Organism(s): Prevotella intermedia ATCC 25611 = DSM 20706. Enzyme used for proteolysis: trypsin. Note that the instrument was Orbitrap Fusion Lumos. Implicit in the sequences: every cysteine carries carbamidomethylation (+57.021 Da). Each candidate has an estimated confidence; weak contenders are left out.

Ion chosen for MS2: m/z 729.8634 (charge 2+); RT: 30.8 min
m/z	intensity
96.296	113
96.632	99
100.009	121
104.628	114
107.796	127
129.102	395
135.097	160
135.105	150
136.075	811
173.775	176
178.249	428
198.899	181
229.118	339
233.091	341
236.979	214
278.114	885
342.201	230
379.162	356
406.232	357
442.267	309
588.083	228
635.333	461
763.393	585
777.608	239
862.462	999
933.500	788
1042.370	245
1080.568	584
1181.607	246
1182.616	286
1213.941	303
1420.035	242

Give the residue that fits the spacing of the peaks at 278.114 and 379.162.
With a residue mass of 101.048, threonine (T) matches the gap of 101.048.

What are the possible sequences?
YNTFAVQSAATGTK (very high, 99%)

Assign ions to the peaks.
y9 at 862.46 | b2 at 278.11 | imm Y at 136.08 | y10 at 933.50 | y8 at 763.39 | y11 at 1080.57 | y7 at 635.33 | y1-H2O at 129.10 | y4 at 406.23 | b3 at 379.16 | y12 iso1 at 1182.62 | y12 at 1181.61